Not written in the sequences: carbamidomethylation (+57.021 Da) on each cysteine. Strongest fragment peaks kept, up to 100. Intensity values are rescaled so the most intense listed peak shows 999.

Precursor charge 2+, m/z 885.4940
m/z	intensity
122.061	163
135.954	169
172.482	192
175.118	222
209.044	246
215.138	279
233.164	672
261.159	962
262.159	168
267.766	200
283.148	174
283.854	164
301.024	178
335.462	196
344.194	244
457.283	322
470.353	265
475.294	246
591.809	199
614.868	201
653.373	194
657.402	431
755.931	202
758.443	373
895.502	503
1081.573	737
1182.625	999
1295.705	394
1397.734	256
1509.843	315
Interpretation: FLLTLTGEHTGALGAIR, 98%
Chemical formula: C80H132N22O23; Monoisotopic mass: 1768.9836 Da; Precursor error: -5.7 ppm; Matched intensity: 67%; Bond coverage: 8 of 16; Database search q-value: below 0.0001; Source protein: Agmatinase 1 (speB, A0A0K2GIH9); Protein's organism: Nitrospira moscoviensis; Neutral mass: 1768.973 Da; Order taken from the database: F1-L2, L3-T4, G7-E8, G11-I16
Fragment matches:
1182.625 y12
261.159 b2
1081.573 y11
233.164 a2
895.502 y9
657.402 y7
1295.705 y13
758.443 y8
457.283 b4-18
1509.843 y15
215.138 int LT
475.294 b4
175.118 y1
591.809 y12^2+

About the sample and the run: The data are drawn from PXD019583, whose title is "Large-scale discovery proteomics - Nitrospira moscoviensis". Taxon: Nitrospira moscoviensis. Sample details: run type: fraction series; strain: M-1; genome: NZ_CP011801.1; material: cells; medium: NOB mineral salts medium with nitrite; setting: membrane bioreactor, steady state; extract: soluble protein fraction, high pH reversed-phase fractionated; fraction: high pH fraction 8. Proteins were subjected to digestion with trypsin. Instrument used: Q Exactive.